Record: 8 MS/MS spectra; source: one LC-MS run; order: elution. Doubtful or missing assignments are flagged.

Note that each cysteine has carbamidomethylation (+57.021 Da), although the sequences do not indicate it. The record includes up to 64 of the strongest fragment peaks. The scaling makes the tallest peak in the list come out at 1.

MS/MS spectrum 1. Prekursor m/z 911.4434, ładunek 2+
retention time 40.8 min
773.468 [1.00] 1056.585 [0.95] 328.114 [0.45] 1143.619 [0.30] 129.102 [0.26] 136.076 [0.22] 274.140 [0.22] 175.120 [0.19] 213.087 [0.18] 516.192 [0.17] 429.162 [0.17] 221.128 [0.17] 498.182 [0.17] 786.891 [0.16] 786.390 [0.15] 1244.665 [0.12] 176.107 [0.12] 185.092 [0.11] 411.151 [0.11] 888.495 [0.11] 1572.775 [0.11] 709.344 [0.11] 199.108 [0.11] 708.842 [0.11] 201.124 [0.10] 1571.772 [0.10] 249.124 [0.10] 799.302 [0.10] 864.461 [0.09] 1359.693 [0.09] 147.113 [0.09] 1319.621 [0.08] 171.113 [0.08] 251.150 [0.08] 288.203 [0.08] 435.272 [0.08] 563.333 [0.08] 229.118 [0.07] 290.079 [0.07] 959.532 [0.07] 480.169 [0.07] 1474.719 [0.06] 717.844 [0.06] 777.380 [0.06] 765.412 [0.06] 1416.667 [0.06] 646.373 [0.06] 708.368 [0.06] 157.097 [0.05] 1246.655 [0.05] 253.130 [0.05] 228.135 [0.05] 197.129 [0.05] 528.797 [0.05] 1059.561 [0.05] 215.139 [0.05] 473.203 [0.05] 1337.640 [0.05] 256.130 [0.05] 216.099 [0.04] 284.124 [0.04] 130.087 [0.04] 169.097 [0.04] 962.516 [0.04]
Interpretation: FTPDDTSPADPIQFLR picked at isotope +2 (very high)
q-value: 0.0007
Peak annotations: [(773.468, "y6"), (1056.585, "y9"), (328.114, "PDD internal"), (1143.619, "y10"), (175.120, "y1"), (213.087, "PD internal"), (516.192, "PDDTS internal"), (429.162, "TPDD internal"), (221.128, "a2"), (786.891, "y14(2+)+i"), (786.390, "y14(2+)"), (1244.665, "y11"), (185.092, "SP internal"), (888.495, "y7"), (1572.775, "y14+i"), (199.108, "TP internal"), (1571.772, "y14"), (249.124, "b2"), (1359.693, "y12"), (171.113, "TP-28 internal"), (288.203, "y2"), (435.272, "y3"), (563.333, "y4"), (959.532, "y8"), (1474.719, "y13"), (777.380, "y14-18(2+)"), (157.097, "SP-28 internal"), (528.797, "y9(2+)"), (256.130, "SPA internal"), (284.124, "PAD internal"), (169.097, "PA internal")]

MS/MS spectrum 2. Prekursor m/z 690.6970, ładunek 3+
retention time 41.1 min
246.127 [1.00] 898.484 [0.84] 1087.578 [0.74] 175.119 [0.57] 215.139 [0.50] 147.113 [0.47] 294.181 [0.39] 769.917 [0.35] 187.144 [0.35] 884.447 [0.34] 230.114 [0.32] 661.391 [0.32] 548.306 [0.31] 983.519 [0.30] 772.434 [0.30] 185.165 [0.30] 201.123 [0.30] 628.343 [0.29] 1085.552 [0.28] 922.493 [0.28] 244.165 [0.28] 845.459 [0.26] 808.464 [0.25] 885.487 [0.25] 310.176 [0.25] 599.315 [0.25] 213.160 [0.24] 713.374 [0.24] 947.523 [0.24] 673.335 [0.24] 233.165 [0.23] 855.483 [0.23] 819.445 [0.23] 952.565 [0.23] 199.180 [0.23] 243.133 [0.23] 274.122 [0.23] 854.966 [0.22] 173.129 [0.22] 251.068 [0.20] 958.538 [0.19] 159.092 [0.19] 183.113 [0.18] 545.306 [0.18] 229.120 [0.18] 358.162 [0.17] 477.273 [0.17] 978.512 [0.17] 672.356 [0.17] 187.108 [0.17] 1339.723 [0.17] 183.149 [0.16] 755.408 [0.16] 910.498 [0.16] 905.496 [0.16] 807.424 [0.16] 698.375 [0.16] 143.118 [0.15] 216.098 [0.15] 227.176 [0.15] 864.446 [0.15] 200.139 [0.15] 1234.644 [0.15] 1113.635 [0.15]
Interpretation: KAVDVNQEVYNFLATASAK picked at isotope +2 (very high)
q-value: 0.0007
Peak annotations: [(147.113, "y1"), (884.447, "b8"), (230.114, "ASA internal"), (661.391, "y7"), (548.306, "y6"), (983.519, "b9"), (201.123, "y2-17"), (1085.552, "y10"), (922.493, "y9"), (808.464, "y8"), (183.113, "b2-17"), (477.273, "y5"), (755.408, "b7"), (200.139, "b2")]

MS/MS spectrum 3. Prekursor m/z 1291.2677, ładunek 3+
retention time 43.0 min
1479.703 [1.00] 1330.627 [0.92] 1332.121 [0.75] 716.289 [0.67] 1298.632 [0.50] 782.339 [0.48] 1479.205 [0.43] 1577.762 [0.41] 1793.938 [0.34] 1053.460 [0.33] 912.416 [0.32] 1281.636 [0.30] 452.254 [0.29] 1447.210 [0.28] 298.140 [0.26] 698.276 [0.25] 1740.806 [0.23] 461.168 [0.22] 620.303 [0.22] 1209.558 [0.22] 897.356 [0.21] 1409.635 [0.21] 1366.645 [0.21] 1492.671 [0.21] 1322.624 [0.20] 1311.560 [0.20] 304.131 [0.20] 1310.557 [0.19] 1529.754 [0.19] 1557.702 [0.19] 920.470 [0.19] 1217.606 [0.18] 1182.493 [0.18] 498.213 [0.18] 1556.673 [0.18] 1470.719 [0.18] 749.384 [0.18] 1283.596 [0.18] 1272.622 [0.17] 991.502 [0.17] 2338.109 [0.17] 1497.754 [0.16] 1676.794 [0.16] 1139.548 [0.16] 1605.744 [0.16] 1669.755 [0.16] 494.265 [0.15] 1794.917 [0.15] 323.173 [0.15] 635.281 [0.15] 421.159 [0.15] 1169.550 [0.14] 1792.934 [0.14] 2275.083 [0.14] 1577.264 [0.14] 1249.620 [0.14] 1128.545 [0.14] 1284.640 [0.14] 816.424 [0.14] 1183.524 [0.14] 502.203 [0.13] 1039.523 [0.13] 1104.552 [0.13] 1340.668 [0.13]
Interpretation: MDVDPSAPVPEAPPQPNCLIALM(+15.99)VQEGVDFHCYR picked at isotope +3 (high)
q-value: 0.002
Peak annotations: [(1479.703, "y25(2+)+i"), (1330.627, "y22(2+)"), (716.289, "b7"), (1298.632, "y22-64(2+)"), (782.339, "y5"), (1479.205, "y25(2+)"), (1577.762, "y27(2+)+i"), (1053.460, "y8"), (912.416, "b9"), (452.254, "PSAPV internal"), (298.140, "PEA internal"), (698.276, "b7-18"), (1740.806, "y14"), (461.168, "b4"), (620.303, "PEAPPQ internal"), (1209.558, "b12"), (897.356, "y6"), (1409.635, "y11"), (1492.671, "y12-64"), (1311.560, "y10+i"), (1310.557, "y10"), (1182.493, "y9"), (498.213, "y3"), (1556.673, "y12"), (2338.109, "y19"), (1676.794, "y14-64"), (1669.755, "y13"), (494.265, "PVPEA internal"), (323.173, "PPQ internal"), (635.281, "y4"), (1169.550, "y19(2+)"), (1577.264, "y27(2+)")]

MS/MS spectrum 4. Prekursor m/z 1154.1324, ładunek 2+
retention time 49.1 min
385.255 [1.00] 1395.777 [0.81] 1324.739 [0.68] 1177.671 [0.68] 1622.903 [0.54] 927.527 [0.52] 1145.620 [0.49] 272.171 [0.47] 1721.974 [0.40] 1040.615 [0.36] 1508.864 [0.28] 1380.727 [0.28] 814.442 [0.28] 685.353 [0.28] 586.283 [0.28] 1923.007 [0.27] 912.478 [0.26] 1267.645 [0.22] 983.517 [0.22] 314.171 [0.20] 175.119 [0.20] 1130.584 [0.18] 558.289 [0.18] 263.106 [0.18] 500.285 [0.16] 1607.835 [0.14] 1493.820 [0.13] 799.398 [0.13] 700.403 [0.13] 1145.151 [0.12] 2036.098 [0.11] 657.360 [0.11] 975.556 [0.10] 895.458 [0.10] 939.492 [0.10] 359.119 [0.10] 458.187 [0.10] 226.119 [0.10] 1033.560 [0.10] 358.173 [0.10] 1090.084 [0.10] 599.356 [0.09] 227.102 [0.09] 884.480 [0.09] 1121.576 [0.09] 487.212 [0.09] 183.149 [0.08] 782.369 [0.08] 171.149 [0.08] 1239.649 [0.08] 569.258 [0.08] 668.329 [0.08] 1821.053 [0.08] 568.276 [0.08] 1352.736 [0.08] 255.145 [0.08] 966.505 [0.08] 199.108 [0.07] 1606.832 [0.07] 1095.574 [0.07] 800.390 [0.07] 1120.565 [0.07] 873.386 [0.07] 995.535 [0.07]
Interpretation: unidentified

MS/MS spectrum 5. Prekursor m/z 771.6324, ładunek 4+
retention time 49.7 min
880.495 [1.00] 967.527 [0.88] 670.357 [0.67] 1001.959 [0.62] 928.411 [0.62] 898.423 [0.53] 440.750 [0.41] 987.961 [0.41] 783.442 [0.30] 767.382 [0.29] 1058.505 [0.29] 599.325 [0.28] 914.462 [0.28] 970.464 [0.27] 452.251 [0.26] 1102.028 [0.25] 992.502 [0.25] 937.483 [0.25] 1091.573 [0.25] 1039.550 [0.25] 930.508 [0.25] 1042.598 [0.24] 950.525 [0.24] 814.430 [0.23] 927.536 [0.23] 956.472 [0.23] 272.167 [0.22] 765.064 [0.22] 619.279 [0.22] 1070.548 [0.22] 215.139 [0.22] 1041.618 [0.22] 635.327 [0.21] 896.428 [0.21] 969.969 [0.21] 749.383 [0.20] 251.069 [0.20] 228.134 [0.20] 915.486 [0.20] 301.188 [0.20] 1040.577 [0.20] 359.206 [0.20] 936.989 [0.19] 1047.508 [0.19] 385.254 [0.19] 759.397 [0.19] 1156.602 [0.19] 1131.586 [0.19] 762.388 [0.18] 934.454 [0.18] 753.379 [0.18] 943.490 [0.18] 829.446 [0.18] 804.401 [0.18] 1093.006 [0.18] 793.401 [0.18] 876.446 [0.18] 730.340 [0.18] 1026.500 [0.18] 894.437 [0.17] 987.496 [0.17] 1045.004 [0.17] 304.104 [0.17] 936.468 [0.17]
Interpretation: APDLTERDPQREM(+15.99)WNFLSPIAFFASK picked at isotope +1 (high)
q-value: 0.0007
Peak annotations: [(880.495, "y8"), (967.527, "y9"), (670.357, "y6"), (1001.959, "b16(2+)"), (928.411, "b15(2+)"), (898.423, "b8"), (440.750, "y8(2+)"), (783.442, "y7"), (767.382, "y19(3+)"), (1058.505, "b17(2+)"), (599.325, "y5"), (452.251, "y4"), (1102.028, "b18(2+)"), (619.279, "b15(3+)"), (1093.006, "b18-18(2+)")]

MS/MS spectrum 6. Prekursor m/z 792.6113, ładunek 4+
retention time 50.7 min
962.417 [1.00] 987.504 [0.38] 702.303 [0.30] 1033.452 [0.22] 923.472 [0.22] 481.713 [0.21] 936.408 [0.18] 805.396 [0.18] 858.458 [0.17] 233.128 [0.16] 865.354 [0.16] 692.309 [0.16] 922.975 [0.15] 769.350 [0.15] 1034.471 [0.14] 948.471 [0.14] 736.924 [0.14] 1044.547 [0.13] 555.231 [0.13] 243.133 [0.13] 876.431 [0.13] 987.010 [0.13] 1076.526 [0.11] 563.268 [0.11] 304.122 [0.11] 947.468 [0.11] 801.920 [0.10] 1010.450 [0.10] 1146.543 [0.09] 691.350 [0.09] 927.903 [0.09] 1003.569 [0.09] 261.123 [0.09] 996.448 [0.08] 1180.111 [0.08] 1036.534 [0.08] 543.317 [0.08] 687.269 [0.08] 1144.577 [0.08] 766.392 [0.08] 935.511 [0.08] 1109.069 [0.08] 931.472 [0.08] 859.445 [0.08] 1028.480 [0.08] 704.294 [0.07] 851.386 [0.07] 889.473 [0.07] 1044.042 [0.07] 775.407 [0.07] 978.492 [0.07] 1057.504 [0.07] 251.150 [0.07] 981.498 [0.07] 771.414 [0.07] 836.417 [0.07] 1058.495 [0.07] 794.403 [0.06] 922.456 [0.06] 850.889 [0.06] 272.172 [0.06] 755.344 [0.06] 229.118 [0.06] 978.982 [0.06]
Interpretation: DGQRDDKLEFDAFYNGFLAPYFGCYR picked at isotope +3 (low) or DGQRDDKLEFDAFYN(+0.98)GFLAPYFGCYR picked at isotope +2 (very low)
Either deamidation, or the instrument picked a heavier isotope.
Peak annotations under the best match: [(962.417, "y7"), (702.303, "y5"), (1033.452, "y8"), (481.713, "y7(2+)"), (936.408, "b16(2+)"), (865.354, "y6"), (769.350, "b13(2+)"), (555.231, "y4"), (1146.543, "y9"), (927.903, "b16-17(2+)"), (687.269, "b6"), (851.386, "b14(2+)+i"), (1057.504, "b9"), (850.889, "b14(2+)")]

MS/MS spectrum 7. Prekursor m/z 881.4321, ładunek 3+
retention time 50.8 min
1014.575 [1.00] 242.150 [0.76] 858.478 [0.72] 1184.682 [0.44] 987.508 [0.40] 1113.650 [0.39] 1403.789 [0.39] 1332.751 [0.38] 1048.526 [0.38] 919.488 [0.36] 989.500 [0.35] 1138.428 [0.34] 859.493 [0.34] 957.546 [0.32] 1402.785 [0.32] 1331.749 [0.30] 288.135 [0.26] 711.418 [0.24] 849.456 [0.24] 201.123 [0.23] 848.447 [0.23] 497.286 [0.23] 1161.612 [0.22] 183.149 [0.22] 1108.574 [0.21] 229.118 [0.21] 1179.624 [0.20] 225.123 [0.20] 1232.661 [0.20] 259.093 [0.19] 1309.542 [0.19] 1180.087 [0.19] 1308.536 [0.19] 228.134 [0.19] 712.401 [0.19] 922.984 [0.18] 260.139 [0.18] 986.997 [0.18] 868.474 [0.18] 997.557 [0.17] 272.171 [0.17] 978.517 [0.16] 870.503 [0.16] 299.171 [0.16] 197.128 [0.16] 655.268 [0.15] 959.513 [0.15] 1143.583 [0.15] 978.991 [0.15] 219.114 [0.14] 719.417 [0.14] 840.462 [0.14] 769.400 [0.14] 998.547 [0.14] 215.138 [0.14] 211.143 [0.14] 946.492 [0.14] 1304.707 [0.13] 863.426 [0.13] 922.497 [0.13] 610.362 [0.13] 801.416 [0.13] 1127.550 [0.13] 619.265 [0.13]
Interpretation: IQLDDDCYDVAFAVGVFTLNHVK picked at isotope +3 (very high)
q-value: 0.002
Peak annotations: [(1014.575, "y9"), (242.150, "b2"), (858.478, "y7"), (1184.682, "y11"), (1113.650, "y10"), (1403.789, "y13+i"), (1332.751, "y12+i"), (1138.428, "b9"), (957.546, "y8"), (1402.785, "y13"), (1331.749, "y12"), (711.418, "y6"), (497.286, "y4"), (225.123, "b2-17"), (1309.542, "b11+i"), (1308.536, "b11"), (228.134, "AVG internal"), (997.557, "y9-17"), (840.462, "y7-18"), (610.362, "y5")]

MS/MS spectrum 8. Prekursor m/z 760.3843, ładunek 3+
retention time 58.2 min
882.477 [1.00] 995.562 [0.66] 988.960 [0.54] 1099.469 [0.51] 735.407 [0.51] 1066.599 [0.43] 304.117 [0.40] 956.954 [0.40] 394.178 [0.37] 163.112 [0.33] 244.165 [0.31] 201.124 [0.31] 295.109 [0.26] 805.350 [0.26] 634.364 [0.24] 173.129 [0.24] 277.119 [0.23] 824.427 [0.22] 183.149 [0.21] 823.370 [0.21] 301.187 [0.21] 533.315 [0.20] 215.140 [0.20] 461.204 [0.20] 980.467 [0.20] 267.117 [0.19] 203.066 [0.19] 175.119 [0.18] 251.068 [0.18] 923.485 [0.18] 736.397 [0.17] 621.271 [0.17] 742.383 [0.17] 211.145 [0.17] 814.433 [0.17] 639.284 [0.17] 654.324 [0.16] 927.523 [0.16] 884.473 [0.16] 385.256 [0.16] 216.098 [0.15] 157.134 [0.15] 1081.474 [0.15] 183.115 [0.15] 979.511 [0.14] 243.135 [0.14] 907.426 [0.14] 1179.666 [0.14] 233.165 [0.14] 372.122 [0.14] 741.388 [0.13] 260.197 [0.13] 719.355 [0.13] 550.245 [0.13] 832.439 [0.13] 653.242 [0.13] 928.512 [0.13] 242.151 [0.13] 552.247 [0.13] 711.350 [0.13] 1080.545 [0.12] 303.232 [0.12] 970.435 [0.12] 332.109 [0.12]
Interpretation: M(+15.99)FVGTSPSFELALFTTCLLK picked at isotope +1 (very high)
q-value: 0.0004
Peak annotations: [(882.477, "y7"), (995.562, "y8"), (1099.469, "b10"), (735.407, "y6"), (1066.599, "y9"), (394.178, "b3"), (295.109, "b2"), (805.350, "b8-18"), (634.364, "y5"), (277.119, "FE internal"), (823.370, "b8"), (533.315, "y4"), (215.140, "EL-28 internal"), (461.204, "PSFE internal"), (267.117, "a2"), (621.271, "b6-18"), (639.284, "b6"), (1081.474, "b10-18"), (243.135, "EL internal"), (1179.666, "y10"), (260.197, "y2"), (552.247, "b5"), (970.435, "b9")]

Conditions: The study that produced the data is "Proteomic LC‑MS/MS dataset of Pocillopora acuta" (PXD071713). Taxonomy: Pocillopora acuta. The sample: material: whole larvae (pool of 10); time: stage 4 settler. Proteins were cut into peptides with trypsin. Mass spectrometer: Q Exactive HF. Fragmentation method: HCD.